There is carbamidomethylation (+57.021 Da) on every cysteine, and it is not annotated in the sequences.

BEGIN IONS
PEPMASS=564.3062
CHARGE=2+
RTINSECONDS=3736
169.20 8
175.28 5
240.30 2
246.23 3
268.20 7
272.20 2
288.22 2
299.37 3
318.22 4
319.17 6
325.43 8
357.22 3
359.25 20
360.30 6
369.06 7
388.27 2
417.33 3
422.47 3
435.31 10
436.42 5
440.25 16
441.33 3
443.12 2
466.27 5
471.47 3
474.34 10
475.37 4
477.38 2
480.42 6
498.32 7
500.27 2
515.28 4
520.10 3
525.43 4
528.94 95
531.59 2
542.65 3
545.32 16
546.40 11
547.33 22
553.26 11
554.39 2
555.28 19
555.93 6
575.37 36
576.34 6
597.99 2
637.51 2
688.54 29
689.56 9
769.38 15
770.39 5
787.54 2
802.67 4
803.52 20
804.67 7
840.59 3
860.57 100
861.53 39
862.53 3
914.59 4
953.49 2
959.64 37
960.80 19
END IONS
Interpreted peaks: y1 = 175.28 | y3 = 359.25 | y4 = 474.34 | y5 = 575.37 | y6 = 688.54 | y7 = 803.52 | y8 = 860.57 | y9 = 959.64 | y10^2 = 528.94 | b2 = 169.20 | b3 = 268.20 | b4 = 325.43 | b5 = 440.25 | b6 = 553.26 | b8 = 769.38 | b9 = 840.59 | b10 = 953.49 | a3 = 240.30 | parent-18^2 = 555.28 | y3 iso1 = 360.30 | b5 iso1 = 441.33 | y4 iso1 = 475.37 | b6 iso1 = 554.39 | y5 iso1 = 576.34 | y6 iso1 = 689.56 | b8 iso1 = 770.39 | y7 iso1 = 804.67 | y8 iso1 = 861.53 | y9 iso1 = 960.80
Best hit: APVGDLTDAIR
How sure: 99%
PTMs: none | Chemical formula: C48H82N14O17 | Calculated mass: 1126.5982 Da | Mass error: -0.3 ppm | Matched intensity: 76% | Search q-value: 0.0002 | Protein match: TonB-dependent receptor (MXAN_6911, Q1CX48) | Position in protein: 69-79 | Precursor neutral mass: 1126.598 Da

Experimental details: This one is from Myxococcus xanthus DK 1622. Experimental condition: strain: DK1622; material: colony cells from interaction zone; medium: CTT agar (1.5%); pairing: wild type with wild type (non-boundary); genotype: wild type. Proteins were proteolysed with trypsin. Mass spectrometer: LTQ Orbitrap Velos. Fragmentation method: CID. Low-resolution MS/MS; allow 0.5 m/z on fragment masses.